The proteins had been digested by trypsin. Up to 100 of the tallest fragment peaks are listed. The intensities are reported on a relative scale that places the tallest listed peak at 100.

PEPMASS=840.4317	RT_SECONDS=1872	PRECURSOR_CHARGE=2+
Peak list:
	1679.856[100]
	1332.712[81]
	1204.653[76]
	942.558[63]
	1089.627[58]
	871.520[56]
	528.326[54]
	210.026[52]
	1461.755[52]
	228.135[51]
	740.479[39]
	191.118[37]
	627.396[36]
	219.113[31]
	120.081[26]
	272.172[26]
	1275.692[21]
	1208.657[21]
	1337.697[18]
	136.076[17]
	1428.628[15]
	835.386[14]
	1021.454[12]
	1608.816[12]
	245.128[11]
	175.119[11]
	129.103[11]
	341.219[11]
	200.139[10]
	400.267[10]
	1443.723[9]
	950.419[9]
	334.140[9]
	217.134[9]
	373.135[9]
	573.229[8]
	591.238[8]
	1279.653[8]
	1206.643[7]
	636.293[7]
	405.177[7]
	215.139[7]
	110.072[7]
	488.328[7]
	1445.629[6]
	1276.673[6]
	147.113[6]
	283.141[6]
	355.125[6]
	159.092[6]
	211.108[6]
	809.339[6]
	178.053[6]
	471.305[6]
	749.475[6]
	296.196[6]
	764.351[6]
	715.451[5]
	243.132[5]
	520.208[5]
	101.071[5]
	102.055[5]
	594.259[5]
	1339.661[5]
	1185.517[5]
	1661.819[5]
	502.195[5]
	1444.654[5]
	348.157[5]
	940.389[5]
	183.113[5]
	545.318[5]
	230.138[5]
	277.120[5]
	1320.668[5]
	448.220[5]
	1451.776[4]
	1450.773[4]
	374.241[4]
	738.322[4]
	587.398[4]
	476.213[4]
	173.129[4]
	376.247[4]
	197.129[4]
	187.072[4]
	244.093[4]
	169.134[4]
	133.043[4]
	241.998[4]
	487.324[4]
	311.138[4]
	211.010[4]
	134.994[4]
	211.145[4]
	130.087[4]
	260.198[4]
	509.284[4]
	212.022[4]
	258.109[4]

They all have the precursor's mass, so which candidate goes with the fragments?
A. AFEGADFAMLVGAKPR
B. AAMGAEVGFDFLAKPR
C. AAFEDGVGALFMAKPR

A: AFEGADFAMLVGAKPR.

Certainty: secure
Fragment ions: 175.119 -> y1; 272.172 -> y2; 400.267 -> y3; 471.305 -> y4; 528.326 -> y5; 627.396 -> y6; 740.479 -> y7; 871.520 -> y8; 942.558 -> y9; 1089.627 -> y10; 545.318 -> y10^2+; 1204.653 -> y11; 1275.692 -> y12; 1332.712 -> y13; 1461.755 -> y14; 1608.816 -> y15; 219.113 -> b2; 348.157 -> b3; 405.177 -> b4; 476.213 -> b5; 591.238 -> b6; 940.389 -> b9; 573.229 -> b6-H2O; 191.118 -> a2; 448.220 -> a5; 1679.856 -> p; 187.072 -> internal EG; 200.139 -> internal AK; 228.135 -> internal VGA; 244.093 -> internal GAD; 258.109 -> internal EGA; 277.120 -> internal FE; 334.140 -> internal FEG; 341.219 -> internal LVGA; 373.135 -> internal EGAD; 102.055 -> imm E; 120.081 -> imm F